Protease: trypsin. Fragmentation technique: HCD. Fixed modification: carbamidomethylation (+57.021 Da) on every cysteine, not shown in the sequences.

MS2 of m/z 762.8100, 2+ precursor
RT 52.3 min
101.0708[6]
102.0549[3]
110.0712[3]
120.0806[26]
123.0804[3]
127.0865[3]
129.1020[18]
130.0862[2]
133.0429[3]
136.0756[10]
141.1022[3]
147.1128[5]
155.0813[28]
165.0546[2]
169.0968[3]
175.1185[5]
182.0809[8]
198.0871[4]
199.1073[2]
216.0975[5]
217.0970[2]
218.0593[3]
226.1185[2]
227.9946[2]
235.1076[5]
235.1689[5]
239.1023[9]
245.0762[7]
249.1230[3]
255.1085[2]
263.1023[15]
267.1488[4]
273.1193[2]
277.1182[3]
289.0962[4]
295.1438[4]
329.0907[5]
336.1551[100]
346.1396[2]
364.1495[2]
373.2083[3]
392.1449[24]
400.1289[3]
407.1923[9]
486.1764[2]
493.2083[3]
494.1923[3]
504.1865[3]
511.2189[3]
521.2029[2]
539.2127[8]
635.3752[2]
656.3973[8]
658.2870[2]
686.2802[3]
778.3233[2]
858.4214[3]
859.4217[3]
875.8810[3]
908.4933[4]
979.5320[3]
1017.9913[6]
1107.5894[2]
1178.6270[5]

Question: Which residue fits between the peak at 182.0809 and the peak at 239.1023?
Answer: The two peaks differ by 57.0214; this matches glycine (G), residue mass 57.0215.

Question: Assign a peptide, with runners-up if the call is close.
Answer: FDEFFSQGCAPGY
Conf.: very high
Runners-up: -

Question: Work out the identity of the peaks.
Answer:
mz,ion
182.0809,y1
239.1023,y2
336.1551,y3
407.1923,y4
263.1023,b2
392.1449,b3
539.2127,b4
686.2802,b5
521.2029,b4-H2O
235.1076,a2
364.1495,a3
511.2189,a4
658.2870,a5
127.0865,int. PG-CO
141.1022,int. AP-CO
155.0813,int. PG
169.0968,int. AP
198.0871,int. SQ-H2O
216.0975,int. SQ
218.0593,int. GC
226.1185,int. APG
245.0762,int. DE
249.1230,int. EF-CO
255.1085,int. SQG-H2O
267.1488,int. FF-CO
273.1193,int. SQG
277.1182,int. EF
289.0962,int. GCA
295.1438,int. FF
101.0708,immonium Q
102.0549,immonium E
120.0806,immonium F
133.0429,immonium C(cam)
136.0756,immonium Y

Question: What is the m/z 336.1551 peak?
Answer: For m/z 336.1551, the assignment is y3: the last 3 residues (PGY), charge 1+.